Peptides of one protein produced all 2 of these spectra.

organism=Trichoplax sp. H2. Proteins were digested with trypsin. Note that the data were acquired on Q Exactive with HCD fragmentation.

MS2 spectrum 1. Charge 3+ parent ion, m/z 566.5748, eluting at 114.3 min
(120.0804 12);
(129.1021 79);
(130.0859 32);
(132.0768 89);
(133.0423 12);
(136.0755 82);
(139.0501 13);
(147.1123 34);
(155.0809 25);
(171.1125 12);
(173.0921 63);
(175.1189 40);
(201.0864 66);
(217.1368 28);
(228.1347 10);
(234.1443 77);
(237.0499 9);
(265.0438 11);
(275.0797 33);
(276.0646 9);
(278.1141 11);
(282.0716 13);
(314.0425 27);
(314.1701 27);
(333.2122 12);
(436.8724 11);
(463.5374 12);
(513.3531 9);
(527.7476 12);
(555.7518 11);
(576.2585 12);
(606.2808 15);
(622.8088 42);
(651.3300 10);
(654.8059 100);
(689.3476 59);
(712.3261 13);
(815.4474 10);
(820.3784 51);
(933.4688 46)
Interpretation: NC(+57.02)DPTGHLC(+57.02)M(+15.99)YVSK
How sure: 0.99
Also possible: none
Annotated peaks:
y1: 147.11
y2: 234.14
y3: 333.21
y9^2+: 555.75
y10^2+: 606.28
y11^2+: 654.81
y11^3+: 436.87
b2: 275.08
y1-H2O: 129.10
y1-NH3: 130.09
y11-CH4SO^2+: 622.81
imm(C(cam)): 133.04
imm(Y): 136.08

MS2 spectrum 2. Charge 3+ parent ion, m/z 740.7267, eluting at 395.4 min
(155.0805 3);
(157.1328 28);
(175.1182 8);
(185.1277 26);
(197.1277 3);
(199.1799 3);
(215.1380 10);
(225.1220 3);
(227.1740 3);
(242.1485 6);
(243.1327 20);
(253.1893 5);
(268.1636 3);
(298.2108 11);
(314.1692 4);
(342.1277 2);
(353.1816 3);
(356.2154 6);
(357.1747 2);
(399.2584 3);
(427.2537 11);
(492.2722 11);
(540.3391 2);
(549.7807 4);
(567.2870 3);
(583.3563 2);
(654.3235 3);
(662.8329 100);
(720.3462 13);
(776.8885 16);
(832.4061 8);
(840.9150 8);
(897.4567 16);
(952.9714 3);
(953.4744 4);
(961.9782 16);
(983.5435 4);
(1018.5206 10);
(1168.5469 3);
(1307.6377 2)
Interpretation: ALLELQLDPEDLYQTFRR
How sure: 0.99
Also possible: none
Annotated peaks:
y1: 175.12
y7: 983.54
y7^2+: 492.27
y8^2+: 549.78
y10^2+: 662.83
y11^2+: 720.35
y12^2+: 776.89
y13^2+: 840.92
y14^2+: 897.46
y15^2+: 961.98
y16^2+: 1018.52
b2: 185.13
b3: 298.21
b4: 427.25
b5: 540.34
y10-NH3: 1307.64
y10-NH3^2+: 654.32
y13-NH3^2+: 832.41
y15-H2O^2+: 952.97
y15-NH3^2+: 953.47
a2: 157.13
a4: 399.26
int(LL-CO): 199.18
int(LE-CO): 215.14
int(LE-H2O): 225.12
int(LL): 227.17
int(LQ): 242.15
int(LE): 243.13
int(DPE): 342.13
int(LLE): 356.22
int(QLD): 357.17

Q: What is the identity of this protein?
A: Tr-type G domain-containing protein (TRIADDRAFT_37398, B3RSP1, Trichoplax adhaerens).

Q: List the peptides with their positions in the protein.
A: ALLELQLDPEDLYQTFRR (151-168), NCDPTGHLCMYVSK (357-370).

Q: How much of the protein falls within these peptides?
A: They cover 32 of 828 residues (4%).